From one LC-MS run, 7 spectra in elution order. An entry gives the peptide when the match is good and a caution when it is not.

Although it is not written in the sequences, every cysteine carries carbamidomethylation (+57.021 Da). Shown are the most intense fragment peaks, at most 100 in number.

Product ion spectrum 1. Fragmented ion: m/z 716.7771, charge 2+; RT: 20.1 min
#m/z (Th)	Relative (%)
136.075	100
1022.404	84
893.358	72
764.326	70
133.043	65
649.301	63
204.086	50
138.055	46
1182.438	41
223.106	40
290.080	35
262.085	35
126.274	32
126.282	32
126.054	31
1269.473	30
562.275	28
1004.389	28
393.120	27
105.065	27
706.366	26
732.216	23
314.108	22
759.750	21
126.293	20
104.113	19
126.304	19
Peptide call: YSCEEDSCQVR, probability 99%
Modified residues: only the fixed ones | Intensity explained: 60% | Protein: Mucin-5B (MUC5B, Q9HC84)
Annotation: imm C(cam) at 133.043, imm Y at 136.075, a2 at 223.106, b3-H2O at 393.120, y4 at 562.275, y5 at 649.301, y6 at 764.326, y7 at 893.358, y8-H2O at 1004.389, y8 at 1022.404, y9 at 1182.438, y10 at 1269.473

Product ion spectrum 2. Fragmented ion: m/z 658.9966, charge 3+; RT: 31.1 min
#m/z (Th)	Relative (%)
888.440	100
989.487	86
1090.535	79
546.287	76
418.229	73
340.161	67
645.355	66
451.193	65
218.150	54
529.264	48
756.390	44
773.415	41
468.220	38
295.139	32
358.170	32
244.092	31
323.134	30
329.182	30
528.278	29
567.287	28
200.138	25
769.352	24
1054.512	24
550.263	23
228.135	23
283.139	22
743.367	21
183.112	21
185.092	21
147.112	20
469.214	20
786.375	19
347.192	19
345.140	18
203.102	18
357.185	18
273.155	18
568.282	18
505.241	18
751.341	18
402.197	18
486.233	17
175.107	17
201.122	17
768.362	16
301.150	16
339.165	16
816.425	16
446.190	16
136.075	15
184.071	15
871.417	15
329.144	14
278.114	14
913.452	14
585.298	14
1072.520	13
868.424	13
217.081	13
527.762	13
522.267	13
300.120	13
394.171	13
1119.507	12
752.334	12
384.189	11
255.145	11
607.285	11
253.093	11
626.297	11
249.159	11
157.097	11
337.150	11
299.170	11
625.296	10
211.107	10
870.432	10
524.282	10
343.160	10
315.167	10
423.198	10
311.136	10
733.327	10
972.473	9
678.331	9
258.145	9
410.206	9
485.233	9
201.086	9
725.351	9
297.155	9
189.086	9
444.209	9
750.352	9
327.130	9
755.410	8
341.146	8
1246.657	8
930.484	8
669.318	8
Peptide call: EGK[Carbamyl]QVGSGVTTDQVQAEAK, probability 65%; else [Carbamyl]-EGKQVGSGVTTDQVQAEAK, probability 20%
Localization is not certain.
Annotation, assuming the first: y1 at 147.112, int VG at 157.097, int TT-CO at 175.107, int TT-H2O at 185.092, int TD-CO at 189.086, y2-H2O at 200.138, int AE at 201.086, y2-NH3 at 201.122, int TT at 203.102, int TD at 217.081, y2 at 218.150, int QV at 228.135, int DQ at 244.092, int GVT at 258.145, int VQA at 299.170, int VGSG at 301.150, int QAE-H2O at 311.136, int TDQ-H2O at 327.130, int QAE at 329.144, y3-H2O at 329.182, b3-H2O at 340.161, b3-NH3 at 341.146, int DQV at 343.160, int TDQ at 345.140, y3 at 347.192, int GK[Carbamyl]Q at 357.185, b3 at 358.170, y4 at 418.229, int TDQV at 444.209, int TTDQ at 446.190, b4-H2O at 468.220, b10-NH3++ at 485.233, b4 at 486.233, y5-H2O at 528.278, y5-NH3 at 529.264, y5 at 546.287, b5-H2O at 567.287, b5 at 585.298, b6-NH3 at 625.296, y6 at 645.355, y7-H2O at 755.410, y7-NH3 at 756.390, b8-H2O at 768.362, b8-NH3 at 769.352, y7 at 773.415, b8 at 786.375, y8-H2O at 870.432, y8-NH3 at 871.417, y8 at 888.440, y9 at 989.487, y10-H2O at 1072.520, y10 at 1090.535

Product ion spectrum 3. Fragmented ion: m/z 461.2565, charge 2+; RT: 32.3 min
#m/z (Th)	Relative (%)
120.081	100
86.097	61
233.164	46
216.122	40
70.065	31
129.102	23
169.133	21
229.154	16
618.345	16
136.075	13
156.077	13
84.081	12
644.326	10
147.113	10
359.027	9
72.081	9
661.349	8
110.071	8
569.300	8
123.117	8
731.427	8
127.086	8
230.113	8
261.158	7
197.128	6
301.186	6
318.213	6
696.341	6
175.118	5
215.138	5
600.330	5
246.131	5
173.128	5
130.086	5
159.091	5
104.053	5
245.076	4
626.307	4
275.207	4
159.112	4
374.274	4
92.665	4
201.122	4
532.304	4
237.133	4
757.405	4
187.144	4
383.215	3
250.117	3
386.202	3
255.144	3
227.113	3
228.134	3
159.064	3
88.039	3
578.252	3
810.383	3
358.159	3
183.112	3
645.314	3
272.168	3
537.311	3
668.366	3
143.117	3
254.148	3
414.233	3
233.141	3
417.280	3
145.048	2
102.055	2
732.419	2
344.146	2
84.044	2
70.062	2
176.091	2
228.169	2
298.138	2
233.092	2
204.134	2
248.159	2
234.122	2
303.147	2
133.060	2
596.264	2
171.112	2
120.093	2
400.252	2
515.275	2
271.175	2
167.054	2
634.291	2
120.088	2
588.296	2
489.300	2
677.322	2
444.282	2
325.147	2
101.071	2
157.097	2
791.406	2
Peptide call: FLEDVK[Carbamyl]K, probability 65%; else [Carbamyl]-FLEDVKK, probability 10%; else anything else, probability 25%
Localization is not certain.
Annotation, assuming the first: imm V at 72.081, imm E-H2O at 84.044, imm K-NH3 at 84.081, imm L/I at 86.097, imm D at 88.039, imm E at 102.055, imm F at 120.081, y1-H2O at 129.102, y1-NH3 at 130.086, y1 at 147.113, a2 at 233.164, b2 at 261.158, y2-NH3 at 301.186, y2 at 318.213, int EDV at 344.146, int LED at 358.159, int DVK[Carbamyl] at 386.202, y3-NH3 at 400.252, y3 at 417.280, y4-NH3 at 515.275, y4 at 532.304, y5-NH3 at 644.326, y5 at 661.349, y6-NH3 at 757.405

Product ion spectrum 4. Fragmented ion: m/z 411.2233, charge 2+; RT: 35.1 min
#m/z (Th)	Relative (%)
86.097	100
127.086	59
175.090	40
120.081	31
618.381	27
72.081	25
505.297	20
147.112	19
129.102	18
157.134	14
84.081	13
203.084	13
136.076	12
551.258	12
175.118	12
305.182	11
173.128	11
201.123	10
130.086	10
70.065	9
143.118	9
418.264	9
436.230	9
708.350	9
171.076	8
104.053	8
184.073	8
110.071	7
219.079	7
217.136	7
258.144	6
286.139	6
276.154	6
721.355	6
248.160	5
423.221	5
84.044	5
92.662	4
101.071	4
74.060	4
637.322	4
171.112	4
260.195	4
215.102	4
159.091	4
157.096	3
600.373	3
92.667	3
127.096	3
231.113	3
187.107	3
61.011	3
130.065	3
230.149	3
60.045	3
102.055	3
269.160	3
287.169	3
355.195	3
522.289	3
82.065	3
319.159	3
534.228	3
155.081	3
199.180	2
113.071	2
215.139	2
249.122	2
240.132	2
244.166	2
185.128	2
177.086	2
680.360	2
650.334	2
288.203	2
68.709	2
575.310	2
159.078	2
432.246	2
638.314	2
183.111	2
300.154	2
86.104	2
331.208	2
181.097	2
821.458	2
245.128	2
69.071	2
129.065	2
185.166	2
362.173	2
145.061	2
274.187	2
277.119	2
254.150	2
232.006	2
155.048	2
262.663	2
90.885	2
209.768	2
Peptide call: LADVFEK, probability 90%
Modified residues: none | Intensity explained: 38% | Protein: Protein S100-A7 (S100A7, P31151)
Annotation: imm V at 72.081, imm E-H2O at 84.044, imm K-NH3 at 84.081, imm L/I at 86.097, imm E at 102.055, imm F at 120.081, y1-H2O at 129.102, y1-NH3 at 130.086, y1 at 147.112, a2 at 157.134, b2 at 185.128, y2-H2O at 258.144, y2 at 276.154, int ADV at 286.139, b3 at 300.154, y5++ at 319.159, y3 at 423.221, y4 at 522.289, y5 at 637.322, y6 at 708.350

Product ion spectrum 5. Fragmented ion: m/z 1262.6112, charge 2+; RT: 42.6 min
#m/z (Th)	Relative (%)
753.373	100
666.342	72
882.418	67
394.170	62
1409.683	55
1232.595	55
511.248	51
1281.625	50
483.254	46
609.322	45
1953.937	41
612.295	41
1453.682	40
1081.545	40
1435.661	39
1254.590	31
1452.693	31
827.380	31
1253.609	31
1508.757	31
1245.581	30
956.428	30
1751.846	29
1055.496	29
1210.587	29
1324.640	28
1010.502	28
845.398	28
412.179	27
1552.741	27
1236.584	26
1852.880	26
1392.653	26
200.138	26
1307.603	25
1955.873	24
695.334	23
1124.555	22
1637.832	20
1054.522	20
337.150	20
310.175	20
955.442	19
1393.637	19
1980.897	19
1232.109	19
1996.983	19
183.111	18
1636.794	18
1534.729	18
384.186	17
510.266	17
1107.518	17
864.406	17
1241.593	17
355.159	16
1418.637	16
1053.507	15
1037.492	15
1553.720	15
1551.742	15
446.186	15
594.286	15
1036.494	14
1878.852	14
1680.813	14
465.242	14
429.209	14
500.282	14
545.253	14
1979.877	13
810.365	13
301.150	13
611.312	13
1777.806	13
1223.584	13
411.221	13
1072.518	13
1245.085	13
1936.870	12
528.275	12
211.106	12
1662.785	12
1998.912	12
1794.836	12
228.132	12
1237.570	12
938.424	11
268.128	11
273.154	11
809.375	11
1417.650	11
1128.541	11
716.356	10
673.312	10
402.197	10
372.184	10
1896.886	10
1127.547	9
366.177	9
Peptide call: QVGSGVTTDQVQAEAK[Carbamyl]ESGPTTYK, probability 90%
Modified residues: carbamylation on K16 | Intensity explained: 56%
Annotation: a2 at 200.138, b2-NH3 at 211.106, b2 at 228.132, b3-NH3 at 268.128, int K[Carbamyl]E-CO at 273.154, int K[Carbamyl]E at 301.150, y2 at 310.175, b4-NH3 at 355.159, b4 at 372.184, y3 at 411.221, b5-NH3 at 412.179, b5 at 429.209, int TTDQ at 446.186, a6 at 500.282, b6-H2O at 510.266, b6-NH3 at 511.248, b6 at 528.275, y5 at 609.322, b7-H2O at 611.312, b7-NH3 at 612.295, y6 at 666.342, y7 at 753.373, b9-H2O at 827.380, b9 at 845.398, y8-H2O at 864.406, y8 at 882.418, b10-H2O at 955.442, b10-NH3 at 956.428, y9-NH3 at 1036.494, y9-NH3 isotope at 1037.492, y9 at 1053.507, b11-H2O at 1054.522, b11-NH3 at 1055.496, b11 at 1072.518, y10-NH3 at 1107.518, y10 at 1124.555, y11-NH3 at 1236.584, y11 at 1253.609, b13-NH3 at 1254.590, y12-NH3 at 1307.603, y12 at 1324.640, y13-NH3 at 1435.661, y13 at 1452.693, b15-H2O at 1453.682, y14-NH3 at 1534.729, y14 at 1551.742, y14 isotope at 1552.741, y15-NH3 at 1662.785, y16-NH3 at 1777.806, y16 at 1794.836, y17-NH3 at 1878.852, y18-NH3 at 1979.877, y18-NH3 isotope at 1980.897

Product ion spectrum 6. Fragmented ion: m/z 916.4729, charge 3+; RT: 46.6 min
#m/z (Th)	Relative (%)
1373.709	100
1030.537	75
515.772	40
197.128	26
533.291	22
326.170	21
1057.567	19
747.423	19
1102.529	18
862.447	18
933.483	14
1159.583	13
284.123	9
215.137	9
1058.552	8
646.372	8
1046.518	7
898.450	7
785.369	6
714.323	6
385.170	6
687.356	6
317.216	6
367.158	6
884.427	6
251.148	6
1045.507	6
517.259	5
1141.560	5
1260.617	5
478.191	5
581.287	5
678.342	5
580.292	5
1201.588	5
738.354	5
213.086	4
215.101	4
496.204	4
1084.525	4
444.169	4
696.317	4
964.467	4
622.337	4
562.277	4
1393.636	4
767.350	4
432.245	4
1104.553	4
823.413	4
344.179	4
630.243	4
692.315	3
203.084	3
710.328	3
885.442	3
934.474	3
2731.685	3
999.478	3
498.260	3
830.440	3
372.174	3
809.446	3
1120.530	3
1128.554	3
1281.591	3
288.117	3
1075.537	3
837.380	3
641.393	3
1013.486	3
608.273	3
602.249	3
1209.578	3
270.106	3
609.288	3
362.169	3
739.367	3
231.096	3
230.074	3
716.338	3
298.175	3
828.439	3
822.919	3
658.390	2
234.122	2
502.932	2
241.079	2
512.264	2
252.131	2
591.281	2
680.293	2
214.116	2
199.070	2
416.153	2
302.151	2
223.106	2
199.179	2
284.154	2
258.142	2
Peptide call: not identified

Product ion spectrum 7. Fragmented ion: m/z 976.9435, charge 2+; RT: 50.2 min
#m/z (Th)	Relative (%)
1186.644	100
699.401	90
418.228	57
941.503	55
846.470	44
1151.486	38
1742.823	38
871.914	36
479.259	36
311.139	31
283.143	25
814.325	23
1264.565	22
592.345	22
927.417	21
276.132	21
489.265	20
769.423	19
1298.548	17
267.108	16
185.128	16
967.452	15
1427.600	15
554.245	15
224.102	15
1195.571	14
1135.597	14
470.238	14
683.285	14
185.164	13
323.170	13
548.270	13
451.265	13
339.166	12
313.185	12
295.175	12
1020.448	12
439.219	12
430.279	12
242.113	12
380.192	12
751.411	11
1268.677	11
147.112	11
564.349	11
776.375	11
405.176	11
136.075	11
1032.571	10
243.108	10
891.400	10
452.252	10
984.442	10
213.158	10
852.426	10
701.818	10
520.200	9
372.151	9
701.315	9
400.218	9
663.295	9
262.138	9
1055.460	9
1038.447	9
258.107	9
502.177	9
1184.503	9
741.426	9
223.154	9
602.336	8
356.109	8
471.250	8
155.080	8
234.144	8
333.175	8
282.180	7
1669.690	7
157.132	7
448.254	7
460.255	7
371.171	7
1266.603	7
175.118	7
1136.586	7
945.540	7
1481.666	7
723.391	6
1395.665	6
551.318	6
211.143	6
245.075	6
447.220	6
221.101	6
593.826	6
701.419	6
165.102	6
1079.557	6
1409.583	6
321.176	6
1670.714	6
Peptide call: LAVNQENEQLMEDYEK, probability 90%
Modified residues: none | Intensity explained: 13% | Protein: Alpha-actinin-1 (ACTN1, P12814)
Annotation: imm Y at 136.075, y1 at 147.112, a2 at 157.132, b2 at 185.128, y3 at 439.219, y4 at 554.245, y5 at 683.285, y6 at 814.325, y7 at 927.417, y8-NH3 at 1038.447, y8 at 1055.460, y9 at 1184.503, y10 at 1298.548, y11-H2O at 1409.583, y11 at 1427.600, y13 at 1669.690

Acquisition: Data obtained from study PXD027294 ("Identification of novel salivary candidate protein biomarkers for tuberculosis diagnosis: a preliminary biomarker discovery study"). Organism: Homo sapiens. Experimental condition: material: saliva. enzyme=trypsin. MS2 spectra: HCD, acquired on Q Exactive.